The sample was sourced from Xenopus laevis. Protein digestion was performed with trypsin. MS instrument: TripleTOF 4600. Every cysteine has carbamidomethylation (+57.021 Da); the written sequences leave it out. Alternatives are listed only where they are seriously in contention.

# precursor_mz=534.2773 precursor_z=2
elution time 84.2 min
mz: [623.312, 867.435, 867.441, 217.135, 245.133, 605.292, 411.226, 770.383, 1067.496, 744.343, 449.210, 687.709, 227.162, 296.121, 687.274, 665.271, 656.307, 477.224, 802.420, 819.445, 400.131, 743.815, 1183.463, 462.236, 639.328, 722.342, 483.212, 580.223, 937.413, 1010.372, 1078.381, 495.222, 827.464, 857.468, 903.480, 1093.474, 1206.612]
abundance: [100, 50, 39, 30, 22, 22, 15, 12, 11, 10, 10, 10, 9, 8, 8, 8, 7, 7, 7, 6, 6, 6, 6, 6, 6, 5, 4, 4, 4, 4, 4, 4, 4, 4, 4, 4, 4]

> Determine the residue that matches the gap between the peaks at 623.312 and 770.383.
They sit 147.071 apart, and that matches phenylalanine (F) (residue mass 147.068).

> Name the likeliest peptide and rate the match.
SIPFPDTYK
Certainty: 0.99

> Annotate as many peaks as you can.
411.226 is y3, 605.292 is y5-H2O, 623.312 is y5, 770.383 is y6, 867.435 is y7

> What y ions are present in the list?
y3, y5, y6 and y7.

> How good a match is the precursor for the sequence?
Calc. m/z 534.2740, error +6.1 ppm.

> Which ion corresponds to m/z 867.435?
The peak at m/z 867.435 is the ion y7, which here means the last 7 residues (PFPDTYK), charge 1+.

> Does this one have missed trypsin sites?
There are none.